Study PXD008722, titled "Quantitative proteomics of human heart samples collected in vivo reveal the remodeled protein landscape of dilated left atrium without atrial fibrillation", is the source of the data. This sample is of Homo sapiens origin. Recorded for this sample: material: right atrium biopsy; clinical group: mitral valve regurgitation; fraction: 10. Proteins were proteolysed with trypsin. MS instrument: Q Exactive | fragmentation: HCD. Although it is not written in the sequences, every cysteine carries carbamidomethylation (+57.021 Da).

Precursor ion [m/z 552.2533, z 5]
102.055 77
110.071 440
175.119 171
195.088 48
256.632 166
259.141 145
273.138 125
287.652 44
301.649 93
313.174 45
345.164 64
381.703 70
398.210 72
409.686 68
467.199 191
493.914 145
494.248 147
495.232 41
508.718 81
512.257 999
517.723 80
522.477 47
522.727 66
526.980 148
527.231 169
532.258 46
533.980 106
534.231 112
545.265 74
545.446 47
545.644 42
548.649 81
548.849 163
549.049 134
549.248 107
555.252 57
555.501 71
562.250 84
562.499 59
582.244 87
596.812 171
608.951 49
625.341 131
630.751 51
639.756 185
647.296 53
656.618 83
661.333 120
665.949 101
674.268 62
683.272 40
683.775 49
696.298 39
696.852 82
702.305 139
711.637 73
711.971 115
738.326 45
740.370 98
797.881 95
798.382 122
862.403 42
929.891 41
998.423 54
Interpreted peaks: E immonium (102.055), H immonium (110.071), y1 (175.119), b2 (195.088), y4^2 (256.632), b5^2 (273.138), b6^2 (301.649), y5^2 (313.174), b7^2 (345.164), y6^2 (381.703), y9^3 (398.210), b8^2 (409.686), b9^2 (467.199), y12^3 (493.914), y4-H2O (494.248), y4-NH3 (495.232), b10-H2O^2 (508.718), y4 (512.257), b10^2 (517.723), y13^3 (532.258), b5 (545.265), precursor-H2O^5 (548.649), precursor-NH3^5 (548.849), precursor-NH3^5 13C (549.049), precursor-NH3^5 13C2 (549.248), b11^2 (582.244), y9^2 (596.812), y15^3 (608.951), y5 (625.341), b12-H2O^2 (630.751), b12^2 (639.756), y16^3 (647.296), y10^2 (661.333), b18^3 (665.949), b13-H2O^2 (674.268), b13^2 (683.272), b13^2 13C (683.775), y11^2 (696.852), b19^3 (711.637), b19^3 13C (711.971), y19^3 (738.326), y12^2 (740.370), y13^2 (797.881), y13^2 13C (798.382), y14^2 (862.403), b17^2 (929.891), b18^2 (998.423)
Proposed sequence: GHRGHGSEDTEDSAEHRHHLP[Oxidation]SHR
Reliability: 0.60
Alternative assignments: GHRGHGSEDTEDSAEHRHHLPSH[Oxidation]R (prob. 0.15)
The fragments leave the site open.
Observed mass: 2756.230 Da